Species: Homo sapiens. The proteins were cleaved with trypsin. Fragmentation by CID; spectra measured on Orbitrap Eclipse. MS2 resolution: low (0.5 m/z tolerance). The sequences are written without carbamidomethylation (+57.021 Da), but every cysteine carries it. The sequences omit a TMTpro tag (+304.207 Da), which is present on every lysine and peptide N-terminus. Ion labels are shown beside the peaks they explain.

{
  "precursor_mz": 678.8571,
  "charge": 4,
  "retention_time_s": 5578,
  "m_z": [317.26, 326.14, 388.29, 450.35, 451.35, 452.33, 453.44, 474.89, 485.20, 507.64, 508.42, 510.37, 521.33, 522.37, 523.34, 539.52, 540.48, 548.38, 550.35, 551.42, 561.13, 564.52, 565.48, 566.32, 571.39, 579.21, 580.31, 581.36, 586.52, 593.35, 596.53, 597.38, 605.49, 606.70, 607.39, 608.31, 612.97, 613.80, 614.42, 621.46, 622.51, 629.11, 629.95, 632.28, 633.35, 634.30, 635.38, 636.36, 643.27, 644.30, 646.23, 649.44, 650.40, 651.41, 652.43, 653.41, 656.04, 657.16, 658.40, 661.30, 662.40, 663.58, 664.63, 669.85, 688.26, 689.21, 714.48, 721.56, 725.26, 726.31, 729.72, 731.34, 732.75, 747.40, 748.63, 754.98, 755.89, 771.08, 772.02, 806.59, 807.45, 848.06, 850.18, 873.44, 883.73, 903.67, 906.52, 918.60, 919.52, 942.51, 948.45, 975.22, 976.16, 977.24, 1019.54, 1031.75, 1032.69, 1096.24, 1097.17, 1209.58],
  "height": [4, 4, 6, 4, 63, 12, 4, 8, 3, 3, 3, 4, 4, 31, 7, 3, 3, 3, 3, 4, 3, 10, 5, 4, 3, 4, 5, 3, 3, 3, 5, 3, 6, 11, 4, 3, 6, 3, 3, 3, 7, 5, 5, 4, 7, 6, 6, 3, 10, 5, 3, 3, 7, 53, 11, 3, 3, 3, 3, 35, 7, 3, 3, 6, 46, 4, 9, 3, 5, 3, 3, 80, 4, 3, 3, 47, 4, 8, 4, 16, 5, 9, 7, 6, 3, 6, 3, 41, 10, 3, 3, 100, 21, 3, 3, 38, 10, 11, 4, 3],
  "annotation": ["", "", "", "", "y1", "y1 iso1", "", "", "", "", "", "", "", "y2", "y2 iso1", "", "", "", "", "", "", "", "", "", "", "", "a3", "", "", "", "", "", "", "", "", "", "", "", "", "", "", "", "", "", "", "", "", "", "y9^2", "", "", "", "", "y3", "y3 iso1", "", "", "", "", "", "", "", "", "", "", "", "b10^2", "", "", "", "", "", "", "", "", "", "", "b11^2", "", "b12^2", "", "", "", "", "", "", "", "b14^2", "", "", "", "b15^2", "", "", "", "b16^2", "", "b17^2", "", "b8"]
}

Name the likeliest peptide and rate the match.
DGMLDDEEFALASHLIEAK
Confidence in the match: 99%

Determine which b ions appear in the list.
b8, b10, b11, b12, b14, b15, b16 and b17.

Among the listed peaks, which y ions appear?
y1, y2, y3 and y9.

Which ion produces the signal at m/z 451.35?
That peak, m/z 451.35, is y1: the last residue (K), charge 1+.

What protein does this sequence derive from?
EH domain-containing protein 2 (EHD2, Q9NZN4), residues 498 to 516.